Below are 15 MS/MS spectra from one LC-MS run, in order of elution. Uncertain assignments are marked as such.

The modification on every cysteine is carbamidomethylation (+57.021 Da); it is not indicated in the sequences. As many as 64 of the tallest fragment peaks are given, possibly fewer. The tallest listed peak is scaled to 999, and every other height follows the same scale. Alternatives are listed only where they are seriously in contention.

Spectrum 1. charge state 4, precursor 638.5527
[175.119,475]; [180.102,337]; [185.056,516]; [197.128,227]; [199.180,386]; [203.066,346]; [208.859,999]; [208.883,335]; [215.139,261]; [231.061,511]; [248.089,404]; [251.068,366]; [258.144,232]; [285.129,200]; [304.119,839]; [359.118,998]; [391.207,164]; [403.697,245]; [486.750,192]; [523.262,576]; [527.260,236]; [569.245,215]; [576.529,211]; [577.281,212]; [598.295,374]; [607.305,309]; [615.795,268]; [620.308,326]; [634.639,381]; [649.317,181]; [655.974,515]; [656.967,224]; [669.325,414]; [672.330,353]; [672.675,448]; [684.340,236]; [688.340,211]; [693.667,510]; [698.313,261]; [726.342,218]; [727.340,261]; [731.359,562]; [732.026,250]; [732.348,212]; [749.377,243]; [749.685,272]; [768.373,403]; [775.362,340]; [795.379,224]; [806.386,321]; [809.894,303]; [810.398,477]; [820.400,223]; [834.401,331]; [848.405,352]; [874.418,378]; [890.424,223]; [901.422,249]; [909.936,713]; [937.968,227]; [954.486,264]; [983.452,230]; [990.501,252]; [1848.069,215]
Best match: DDQLLM(ox)AENEKQEALHAAHNEK as its M+1 isotope
Conf.: confident
Mods: oxidation on M6
Explained intensity: 37%
Observed mass: 2550.182 Da (M+1 peak)
Explained peaks: a_2 (203.066) | b_2 (231.061) | y_2-H2O (258.144) | b_3 (359.118) | y_7++ (403.697) | y_9-H2O++ (486.750) | y_4 (527.260) | y_5 (598.295) | y_11-NH3++ (615.795) | y_17+++ (655.974) | y_6 (669.325) | y_18+++ (693.667) | y_19+++ (731.359) | y_7 (806.386) | y_14++ (809.894) | y_14++ isotope (810.398) | y_15++ (874.418) | y_16-NH3++ (901.422) | y_16++ (909.936) | y_17++ (983.452) | y_9 (990.501)

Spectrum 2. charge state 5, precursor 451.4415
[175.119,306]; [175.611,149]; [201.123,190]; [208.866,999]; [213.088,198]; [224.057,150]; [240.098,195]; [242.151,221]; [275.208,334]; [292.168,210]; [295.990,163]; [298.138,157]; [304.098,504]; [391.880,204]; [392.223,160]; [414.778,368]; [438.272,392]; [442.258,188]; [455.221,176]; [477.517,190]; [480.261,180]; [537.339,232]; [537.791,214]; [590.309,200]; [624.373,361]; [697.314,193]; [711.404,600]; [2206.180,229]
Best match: LQQTNVEHKVDTFSSVYKK as its M+2 isotope
Conf.: probable
Mods: none
Explained intensity: 33%
Observed mass: 2252.171 Da (M+2 peak)
Explained peaks: b_2 (242.151) | y_2 (275.208) | y_10+++ (391.880) | y_3 (438.272) | y_8++ (480.261) | y_4 (537.339) | y_5 (624.373) | y_6 (711.404)

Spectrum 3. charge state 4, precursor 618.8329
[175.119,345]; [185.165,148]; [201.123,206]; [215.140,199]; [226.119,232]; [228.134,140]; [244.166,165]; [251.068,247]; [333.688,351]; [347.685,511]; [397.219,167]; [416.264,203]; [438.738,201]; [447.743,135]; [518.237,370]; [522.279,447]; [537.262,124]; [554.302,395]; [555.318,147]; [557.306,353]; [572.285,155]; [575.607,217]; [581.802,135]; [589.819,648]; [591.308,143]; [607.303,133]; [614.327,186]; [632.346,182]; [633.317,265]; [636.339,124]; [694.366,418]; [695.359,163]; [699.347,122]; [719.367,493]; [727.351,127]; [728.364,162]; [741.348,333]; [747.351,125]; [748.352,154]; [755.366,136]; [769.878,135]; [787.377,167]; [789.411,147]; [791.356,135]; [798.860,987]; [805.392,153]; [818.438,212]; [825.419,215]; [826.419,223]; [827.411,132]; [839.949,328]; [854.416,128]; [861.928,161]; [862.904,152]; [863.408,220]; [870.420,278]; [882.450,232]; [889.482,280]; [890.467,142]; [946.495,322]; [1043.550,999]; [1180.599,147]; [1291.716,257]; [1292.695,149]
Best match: RLEGTHVTVNALHPGAVSTDLQR as its M+1 isotope
Conf.: confident
Mods: none
Explained intensity: 50%
Observed mass: 2471.302 Da (M+1 peak)
Explained peaks: y_1 (175.119) | int VT (201.123) | int PGA (226.119) | int GAV (228.134) | b_6++ (347.685) | b_7++ (397.219) | y_3 (416.264) | b_8-H2O++ (438.738) | b_8++ (447.743) | y_10++ (522.279) | b_10++ (554.302) | b_5 (557.306) | y_11-H2O++ (581.802) | b_11++ (589.819) | precursor-NH3++++ (614.327) | y_5 (632.346) | b_6 (694.366) | y_6 (719.367) | y_7 (818.438) | y_16++ (839.949) | y_8 (889.482) | y_9 (946.495) | y_10 (1043.550) | y_11 (1180.599) | b_12 (1291.716)

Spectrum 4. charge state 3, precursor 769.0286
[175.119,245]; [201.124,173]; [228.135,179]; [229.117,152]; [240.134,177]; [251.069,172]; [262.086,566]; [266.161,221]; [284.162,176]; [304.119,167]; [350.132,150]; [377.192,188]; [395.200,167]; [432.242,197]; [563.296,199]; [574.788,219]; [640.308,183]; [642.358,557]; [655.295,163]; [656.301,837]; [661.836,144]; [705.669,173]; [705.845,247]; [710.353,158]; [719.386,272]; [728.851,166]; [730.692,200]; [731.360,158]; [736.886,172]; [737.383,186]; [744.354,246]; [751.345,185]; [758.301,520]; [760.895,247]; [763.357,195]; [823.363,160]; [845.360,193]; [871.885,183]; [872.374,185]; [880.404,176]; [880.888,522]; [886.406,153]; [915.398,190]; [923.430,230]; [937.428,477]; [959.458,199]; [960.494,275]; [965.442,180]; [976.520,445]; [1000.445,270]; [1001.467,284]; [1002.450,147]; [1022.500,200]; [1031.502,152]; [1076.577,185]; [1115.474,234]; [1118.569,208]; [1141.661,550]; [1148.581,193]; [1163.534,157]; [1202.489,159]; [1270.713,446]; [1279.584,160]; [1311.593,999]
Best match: TCLGLEYGVPVDNKPGCHCK as its M+1 isotope
Conf.: probable
Mods: only the fixed ones
Explained intensity: 28%
Observed mass: 2304.064 Da (M+1 peak)
Explained peaks: b_2 (262.086) | int EYG (350.132) | y_11++ (656.301) | y_12++ (705.845) | y_6 (758.301) | y_15-NH3++ (871.885) | y_15++ (880.404) | y_7 (886.406) | y_17++ (965.442) | y_8 (1000.445) | y_9 (1115.474) | y_11 (1311.593)

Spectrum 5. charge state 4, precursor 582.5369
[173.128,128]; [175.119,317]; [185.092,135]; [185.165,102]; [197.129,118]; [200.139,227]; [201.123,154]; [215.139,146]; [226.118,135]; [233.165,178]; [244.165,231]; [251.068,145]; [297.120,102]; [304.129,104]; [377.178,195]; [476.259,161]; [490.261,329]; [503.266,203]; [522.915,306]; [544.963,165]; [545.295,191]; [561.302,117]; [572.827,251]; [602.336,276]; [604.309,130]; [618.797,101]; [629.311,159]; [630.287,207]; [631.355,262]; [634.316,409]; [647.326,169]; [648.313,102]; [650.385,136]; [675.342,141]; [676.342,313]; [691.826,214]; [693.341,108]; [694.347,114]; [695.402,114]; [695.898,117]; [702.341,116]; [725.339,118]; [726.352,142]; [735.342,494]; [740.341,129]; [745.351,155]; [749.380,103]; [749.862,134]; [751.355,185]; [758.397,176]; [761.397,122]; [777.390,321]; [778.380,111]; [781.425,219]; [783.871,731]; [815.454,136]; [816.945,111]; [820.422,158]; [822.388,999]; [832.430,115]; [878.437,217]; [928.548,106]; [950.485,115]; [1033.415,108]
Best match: QANYLGIPSDGPYKPSHYRY as its M+1 isotope
Conf.: probable
Mods: none
Explained intensity: 31%
Observed mass: 2326.118 Da (M+1 peak)
Explained peaks: b_3-NH3 (297.120) | y_13+++ (522.915) | b_6-H2O (629.311) | b_6-NH3 (630.287) | y_10++ (634.316) | y_11++ (691.826) | y_5 (725.339) | y_12++ (735.342) | y_13++ (783.871) | y_6 (822.388) | y_7 (950.485)

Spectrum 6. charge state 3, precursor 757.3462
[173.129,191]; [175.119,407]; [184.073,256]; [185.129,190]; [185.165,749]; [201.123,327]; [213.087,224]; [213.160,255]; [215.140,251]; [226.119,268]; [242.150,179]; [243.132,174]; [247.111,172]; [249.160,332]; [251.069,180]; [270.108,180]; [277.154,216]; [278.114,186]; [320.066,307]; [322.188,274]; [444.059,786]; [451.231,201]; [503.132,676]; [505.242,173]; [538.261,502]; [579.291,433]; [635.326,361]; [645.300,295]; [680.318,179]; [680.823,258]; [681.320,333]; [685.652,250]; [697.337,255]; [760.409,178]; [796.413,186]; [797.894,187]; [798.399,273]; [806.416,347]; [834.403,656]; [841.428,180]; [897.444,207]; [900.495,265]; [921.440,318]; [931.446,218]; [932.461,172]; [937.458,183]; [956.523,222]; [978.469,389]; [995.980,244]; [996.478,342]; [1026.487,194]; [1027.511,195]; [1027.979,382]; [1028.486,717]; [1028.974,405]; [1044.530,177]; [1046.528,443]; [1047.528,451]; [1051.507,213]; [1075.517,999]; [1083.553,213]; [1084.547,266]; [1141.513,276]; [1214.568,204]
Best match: AGYNVGDSLDSNPGDNIQEFR as its M+2 isotope
Conf.: probable
Mods: none
Explained intensity: 23%
Observed mass: 2269.017 Da (M+2 peak)
Explained peaks: y_1 (175.119) | y_3++ (226.119) | int PGD (270.108) | y_2 (322.188) | y_3 (451.231) | b_5 (505.242) | y_9++ (538.261) | y_4 (579.291) | y_6 (806.416) | y_7 (921.440) | y_8 (978.469) | y_9 (1075.517)

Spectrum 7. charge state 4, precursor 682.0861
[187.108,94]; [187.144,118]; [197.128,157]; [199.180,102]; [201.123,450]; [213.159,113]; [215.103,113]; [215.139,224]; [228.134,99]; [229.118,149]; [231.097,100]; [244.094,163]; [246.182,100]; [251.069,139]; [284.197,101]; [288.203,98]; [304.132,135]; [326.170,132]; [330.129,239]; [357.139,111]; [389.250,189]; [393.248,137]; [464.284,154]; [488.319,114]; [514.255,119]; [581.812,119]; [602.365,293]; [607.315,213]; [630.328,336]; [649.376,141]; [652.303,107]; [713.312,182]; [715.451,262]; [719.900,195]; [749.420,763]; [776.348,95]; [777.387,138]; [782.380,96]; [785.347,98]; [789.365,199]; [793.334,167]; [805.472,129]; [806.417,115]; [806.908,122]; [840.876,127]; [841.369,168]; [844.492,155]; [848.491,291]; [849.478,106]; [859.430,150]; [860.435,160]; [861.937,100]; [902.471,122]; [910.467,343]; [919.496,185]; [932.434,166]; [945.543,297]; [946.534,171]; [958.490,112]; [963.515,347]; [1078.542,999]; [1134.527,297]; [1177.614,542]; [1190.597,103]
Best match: IGHFNDEFDKGYQEVTELNVTIR as its M+1 isotope
Conf.: probable
Mods: none
Explained intensity: 21%
Observed mass: 2724.315 Da (M+1 peak)
Explained peaks: y_2 (288.203) | y_3 (389.250) | y_4 (488.319) | y_5 (602.365) | y_6 (715.451) | b_13++ (776.348) | b_14++ (840.876) | y_7 (844.492) | y_8 (945.543) | y_18++ (1078.542)

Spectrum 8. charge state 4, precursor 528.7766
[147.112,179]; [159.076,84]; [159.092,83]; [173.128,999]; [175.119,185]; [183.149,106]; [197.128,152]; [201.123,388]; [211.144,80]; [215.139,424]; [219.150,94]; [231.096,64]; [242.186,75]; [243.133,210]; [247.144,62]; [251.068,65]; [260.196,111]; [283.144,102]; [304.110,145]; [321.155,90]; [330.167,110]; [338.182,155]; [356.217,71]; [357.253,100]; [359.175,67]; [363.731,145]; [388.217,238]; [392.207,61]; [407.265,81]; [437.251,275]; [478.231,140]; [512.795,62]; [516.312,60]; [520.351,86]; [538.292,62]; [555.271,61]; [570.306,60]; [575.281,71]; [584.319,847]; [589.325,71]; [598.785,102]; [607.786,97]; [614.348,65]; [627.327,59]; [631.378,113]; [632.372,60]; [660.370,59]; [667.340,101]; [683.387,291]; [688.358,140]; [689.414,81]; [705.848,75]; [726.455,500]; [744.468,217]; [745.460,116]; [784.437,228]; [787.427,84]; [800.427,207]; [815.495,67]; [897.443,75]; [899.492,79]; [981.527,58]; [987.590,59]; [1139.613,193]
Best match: KKDYGTGFTESLTVFVYR as its M+1 isotope
Conf.: probable
Mods: none
Explained intensity: 28%
Observed mass: 2111.077 Da (M+1 peak)
Explained peaks: y_1 (175.119) | y_2-NH3 (321.155) | int ESL (330.167) | y_2 (338.182) | y_3 (437.251) | b_10-H2O++ (555.271) | b_5-NH3 (575.281) | y_4 (584.319) | b_11-H2O++ (598.785) | b_11++ (607.786) | y_5 (683.387) | b_13-H2O++ (705.848) | y_6 (784.437) | b_8 (897.443)

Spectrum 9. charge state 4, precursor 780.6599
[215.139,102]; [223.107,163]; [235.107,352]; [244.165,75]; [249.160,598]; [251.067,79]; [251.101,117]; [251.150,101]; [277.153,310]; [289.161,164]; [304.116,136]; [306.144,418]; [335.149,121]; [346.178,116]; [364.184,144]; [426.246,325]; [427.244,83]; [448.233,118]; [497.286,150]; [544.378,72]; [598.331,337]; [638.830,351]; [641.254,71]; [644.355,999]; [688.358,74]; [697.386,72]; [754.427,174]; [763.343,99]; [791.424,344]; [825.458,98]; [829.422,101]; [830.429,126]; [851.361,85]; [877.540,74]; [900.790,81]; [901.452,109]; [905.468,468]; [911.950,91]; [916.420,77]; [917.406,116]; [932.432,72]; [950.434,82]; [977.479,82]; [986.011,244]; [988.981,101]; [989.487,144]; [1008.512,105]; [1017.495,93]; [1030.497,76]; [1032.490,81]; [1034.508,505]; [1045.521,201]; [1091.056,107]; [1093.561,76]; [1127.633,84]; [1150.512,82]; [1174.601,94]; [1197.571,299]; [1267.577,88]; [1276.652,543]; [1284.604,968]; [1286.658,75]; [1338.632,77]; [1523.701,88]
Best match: AAEFLLQHNQGENAKPVVSFIAGVTAPPGR as its M+1 isotope
Conf.: possible
Also possible: AAEFLLQHNQGEN(deam)AKPVVSFIAGVTAPPGR (unlikely); AAEFLLQHN(deam)QGENAKPVVSFIAGVTAPPGR (unlikely)
A deamidated peptide is hard to tell from a heavier isotope of the unmodified one.
Observed mass: 3118.610 Da (M+1 peak)
Explained peaks under the best match: y_4 (426.246) | y_5 (497.286) | y_6 (598.331) | y_7 (697.386) | y_8 (754.427) | y_9 (825.458) | b_19-H2O++ (1008.512) | b_20++ (1091.056) | b_22-NH3++ (1174.601) | b_12 (1338.632) | b_14 (1523.701)

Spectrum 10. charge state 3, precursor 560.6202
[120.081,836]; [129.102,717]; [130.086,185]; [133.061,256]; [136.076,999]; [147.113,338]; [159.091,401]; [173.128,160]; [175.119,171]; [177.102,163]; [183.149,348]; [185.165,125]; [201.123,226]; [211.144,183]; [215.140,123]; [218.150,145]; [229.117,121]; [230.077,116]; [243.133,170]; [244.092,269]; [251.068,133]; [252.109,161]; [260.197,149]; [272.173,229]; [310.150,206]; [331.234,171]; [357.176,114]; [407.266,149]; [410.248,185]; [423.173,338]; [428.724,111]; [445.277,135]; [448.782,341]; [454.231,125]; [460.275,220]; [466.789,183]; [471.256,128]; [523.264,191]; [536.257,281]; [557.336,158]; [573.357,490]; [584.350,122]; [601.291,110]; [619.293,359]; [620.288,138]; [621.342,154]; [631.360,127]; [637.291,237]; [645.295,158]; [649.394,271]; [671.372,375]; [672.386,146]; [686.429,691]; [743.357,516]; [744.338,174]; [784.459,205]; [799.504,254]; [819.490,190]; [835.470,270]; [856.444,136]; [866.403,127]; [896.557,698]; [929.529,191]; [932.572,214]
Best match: DQSKGEAQWIEFLK as its M+1 isotope
Conf.: probable
Mods: none
Explained intensity: 22%
Observed mass: 1678.839 Da (M+1 peak)
Explained peaks: F immonium (120.081) | y_1-H2O (129.102) | y_1-NH3 (130.086) | y_1 (147.113) | W immonium (159.091) | b_2 (244.092) | y_2 (260.197) | y_3 (407.266) | y_5 (649.394) | y_6 (835.470)

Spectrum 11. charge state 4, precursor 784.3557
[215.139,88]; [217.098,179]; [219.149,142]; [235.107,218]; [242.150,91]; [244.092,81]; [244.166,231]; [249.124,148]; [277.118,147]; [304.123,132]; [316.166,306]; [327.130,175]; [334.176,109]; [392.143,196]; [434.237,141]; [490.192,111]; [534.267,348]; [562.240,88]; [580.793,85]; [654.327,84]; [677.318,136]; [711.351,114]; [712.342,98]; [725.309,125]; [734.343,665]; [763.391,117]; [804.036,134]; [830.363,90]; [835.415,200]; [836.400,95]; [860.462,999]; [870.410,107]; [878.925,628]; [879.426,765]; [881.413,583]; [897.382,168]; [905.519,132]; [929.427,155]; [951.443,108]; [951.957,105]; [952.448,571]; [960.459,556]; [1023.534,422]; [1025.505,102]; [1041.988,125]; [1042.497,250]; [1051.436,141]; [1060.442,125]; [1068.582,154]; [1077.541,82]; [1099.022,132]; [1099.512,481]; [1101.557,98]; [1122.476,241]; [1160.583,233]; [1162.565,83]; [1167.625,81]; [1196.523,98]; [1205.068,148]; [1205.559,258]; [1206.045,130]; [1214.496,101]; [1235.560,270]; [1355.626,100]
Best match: FSVFEDPDNYYSTFNFHYPTKPFDR as its M+1 isotope
Conf.: confident
Mods: none
Explained intensity: 54%
Observed mass: 3133.394 Da (M+1 peak)
Explained peaks: b_2-H2O (217.098) | b_2 (235.107) | int TF (249.124) | int FE (277.118) | b_3-H2O (316.166) | int PDN (327.130) | b_3 (334.176) | int FED (392.143) | int PDNY (490.192) | y_4 (534.267) | int NFHY (562.240) | y_9++ (580.793) | y_10++ (654.327) | y_11++ (711.351) | b_6 (725.309) | y_13++ (835.415) | y_7 (860.462) | y_14-NH3++ (870.410) | y_14++ (878.925) | y_14++ isotope (879.426) | y_15-H2O++ (951.443) | y_15-NH3++ (951.957) | y_15++ (960.459) | y_8 (1023.534) | y_16++ (1041.988) | y_16++ isotope (1042.497) | b_9 (1051.436) | y_17++ (1099.022) | y_9 (1160.583) | y_19-NH3++ (1196.523) | b_10 (1214.496)

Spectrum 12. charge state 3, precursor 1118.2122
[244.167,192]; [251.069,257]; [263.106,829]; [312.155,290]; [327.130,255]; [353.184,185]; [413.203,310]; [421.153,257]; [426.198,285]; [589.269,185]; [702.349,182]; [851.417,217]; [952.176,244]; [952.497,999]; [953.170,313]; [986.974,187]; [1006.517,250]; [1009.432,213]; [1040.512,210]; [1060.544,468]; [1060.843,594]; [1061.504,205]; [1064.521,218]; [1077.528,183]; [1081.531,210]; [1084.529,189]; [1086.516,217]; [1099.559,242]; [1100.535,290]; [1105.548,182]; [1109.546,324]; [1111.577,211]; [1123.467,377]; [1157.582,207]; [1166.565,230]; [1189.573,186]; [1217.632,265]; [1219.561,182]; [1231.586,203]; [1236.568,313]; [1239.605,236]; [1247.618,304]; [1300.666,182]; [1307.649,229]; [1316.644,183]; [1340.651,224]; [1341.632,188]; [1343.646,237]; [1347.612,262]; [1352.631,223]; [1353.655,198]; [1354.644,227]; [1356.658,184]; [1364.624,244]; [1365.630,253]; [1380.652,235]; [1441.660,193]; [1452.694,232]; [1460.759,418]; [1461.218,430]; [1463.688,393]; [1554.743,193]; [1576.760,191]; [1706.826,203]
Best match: ESITPDNVYIIDNGLEIVQINGASCDKDEK as its M+3 isotope
Conf.: likely
Also possible: ESITPDN(deam)VYIIDNGLEIVQINGASCDKDEK as its M+2 isotope (unlikely)
A deamidated peptide is hard to tell from a heavier isotope of the unmodified one.
Observed mass: 3351.615 Da (M+3 peak)
Explained peaks under the best match: b_3-H2O (312.155) | int PDN (327.130) | b_4-H2O (413.203) | int PDNV (426.198) | int PDNVY (589.269) | int PDNVYI (702.349) | y_18-NH3++ (986.974) | y_9 (1009.432) | y_20-H2O++ (1100.535) | y_20++ (1109.546) | y_10 (1123.467) | y_21-NH3++ (1157.582) | y_11 (1236.568) | y_22++ (1247.618) | b_12-NH3 (1343.646) | y_12-NH3 (1347.612) | y_12 (1364.624) | y_12 isotope (1365.630) | y_13 (1463.688) | y_14 (1576.760)

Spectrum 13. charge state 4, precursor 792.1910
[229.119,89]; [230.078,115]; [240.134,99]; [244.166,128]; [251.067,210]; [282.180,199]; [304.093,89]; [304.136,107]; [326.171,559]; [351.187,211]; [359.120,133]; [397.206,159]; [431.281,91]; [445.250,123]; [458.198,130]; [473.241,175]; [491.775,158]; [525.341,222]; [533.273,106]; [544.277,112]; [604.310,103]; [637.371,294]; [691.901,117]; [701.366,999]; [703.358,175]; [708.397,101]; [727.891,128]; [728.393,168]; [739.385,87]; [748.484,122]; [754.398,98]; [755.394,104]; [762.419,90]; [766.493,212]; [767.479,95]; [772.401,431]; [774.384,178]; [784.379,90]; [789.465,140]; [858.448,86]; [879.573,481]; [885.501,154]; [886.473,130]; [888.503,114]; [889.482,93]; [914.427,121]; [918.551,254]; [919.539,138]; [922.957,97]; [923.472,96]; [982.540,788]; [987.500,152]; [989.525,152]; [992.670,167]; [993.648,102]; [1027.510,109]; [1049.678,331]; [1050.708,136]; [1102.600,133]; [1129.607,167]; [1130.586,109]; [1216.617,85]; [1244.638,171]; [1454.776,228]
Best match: LGVKPLASIIGFADASVAPIDFPIAPAAAM(ox)PK as its M+1 isotope
Conf.: probable
Mods: oxidation on M30
Explained intensity: 62%
Observed mass: 3164.735 Da (M+1 peak)
Explained peaks: int ID (229.119) | int APA (240.134) | y_2 (244.166) | int PLA (282.180) | int PID (326.171) | y_7++ (351.187) | int APID (397.206) | b_9-H2O++ (431.281) | int PIDF (473.241) | y_10++ (491.775) | b_11++ (525.341) | y_5 (533.273) | y_6 (604.310) | y_7-CH4SO (637.371) | b_14++ (691.901) | y_7 (701.366) | y_14++ (727.891) | y_14++ isotope (728.393) | b_8-H2O (748.484) | y_15-H2O++ (754.398) | b_16-NH3++ (762.419) | b_8 (766.493) | y_8 (772.401) | b_9 (879.573) | y_10 (982.540) | b_11 (1049.678) | y_11 (1129.607) | y_12 (1244.638) | y_14 (1454.776)

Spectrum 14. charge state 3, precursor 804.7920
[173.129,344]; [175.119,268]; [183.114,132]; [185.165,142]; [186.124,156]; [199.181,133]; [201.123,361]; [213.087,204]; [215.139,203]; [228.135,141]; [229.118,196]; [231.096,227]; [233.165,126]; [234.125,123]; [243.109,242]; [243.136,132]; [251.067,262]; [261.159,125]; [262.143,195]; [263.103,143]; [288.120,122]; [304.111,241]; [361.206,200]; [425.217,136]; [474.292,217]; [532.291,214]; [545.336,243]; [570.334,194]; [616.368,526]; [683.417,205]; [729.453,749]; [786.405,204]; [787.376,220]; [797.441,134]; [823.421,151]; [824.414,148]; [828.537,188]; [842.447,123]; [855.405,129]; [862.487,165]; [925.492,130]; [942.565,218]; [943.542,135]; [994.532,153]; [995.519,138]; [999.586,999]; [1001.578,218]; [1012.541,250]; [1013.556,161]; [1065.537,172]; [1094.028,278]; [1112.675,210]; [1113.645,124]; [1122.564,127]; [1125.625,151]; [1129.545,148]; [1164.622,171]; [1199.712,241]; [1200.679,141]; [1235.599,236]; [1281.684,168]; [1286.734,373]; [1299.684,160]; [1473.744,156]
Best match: LKEGAAINQSLSSLGNVIAALVDK as its M+1 isotope
Conf.: confident
Mods: none
Explained intensity: 52%
Observed mass: 2411.354 Da (M+1 peak)
Explained peaks: int SL-CO (173.129) | int SL-H2O (183.114) | int SL (201.123) | int IN (228.135) | int NQ (243.109) | y_2 (262.143) | y_3 (361.206) | y_4 (474.292) | y_5 (545.336) | b_6 (570.334) | y_6 (616.368) | b_7 (683.417) | y_7 (729.453) | b_8 (797.441) | b_9 (925.492) | y_9 (942.565) | b_10-H2O (994.532) | b_10-NH3 (995.519) | y_10 (999.586) | b_10 (1012.541) | y_11 (1112.675) | b_11 (1125.625) | y_12 (1199.712) | b_13-H2O (1281.684) | y_13 (1286.734) | b_13 (1299.684)

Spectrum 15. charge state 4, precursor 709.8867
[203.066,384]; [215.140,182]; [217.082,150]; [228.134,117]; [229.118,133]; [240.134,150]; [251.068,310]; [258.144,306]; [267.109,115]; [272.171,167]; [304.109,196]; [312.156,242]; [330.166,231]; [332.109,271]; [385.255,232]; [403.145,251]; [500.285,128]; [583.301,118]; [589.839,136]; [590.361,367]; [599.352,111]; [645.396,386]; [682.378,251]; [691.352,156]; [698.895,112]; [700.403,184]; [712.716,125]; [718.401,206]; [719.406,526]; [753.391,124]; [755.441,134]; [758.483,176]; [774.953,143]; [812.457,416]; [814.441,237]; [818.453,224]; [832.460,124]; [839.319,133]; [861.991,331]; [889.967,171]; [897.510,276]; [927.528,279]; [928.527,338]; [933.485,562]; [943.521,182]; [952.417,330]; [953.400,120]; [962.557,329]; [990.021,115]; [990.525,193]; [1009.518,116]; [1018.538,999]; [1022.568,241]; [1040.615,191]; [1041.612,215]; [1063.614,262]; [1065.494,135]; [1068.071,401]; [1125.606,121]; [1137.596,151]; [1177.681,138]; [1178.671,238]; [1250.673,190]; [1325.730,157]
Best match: VGTLDTLVGLSDDLGKLDGFVESVTRK as its M+2 isotope
Conf.: confident
Mods: none
Explained intensity: 39%
Observed mass: 2835.518 Da (M+2 peak)
Explained peaks: b_3-H2O (240.134) | b_3 (258.144) | int TLD-H2O (312.156) | int TLD (330.166) | y_5 (590.361) | b_7-H2O (682.378) | y_13++ (718.401) | y_6 (719.406) | y_14++ (774.953) | y_15++ (832.460) | y_16++ (889.967) | y_17++ (933.485) | y_18++ (990.021) | y_18++ isotope (990.525) | y_19-H2O++ (1009.518) | y_19++ (1018.538) | y_9 (1022.568) | y_20++ (1068.071) | y_10 (1137.596) | y_11 (1250.673)

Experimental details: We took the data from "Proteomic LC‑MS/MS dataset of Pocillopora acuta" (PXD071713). The specimen is from Pocillopora acuta. Conditions of this sample: material: whole larvae (pool of 10); time: planula larva. Digestion enzyme: trypsin. Mass spectrometer: Q Exactive HF. Fragmentation method: HCD.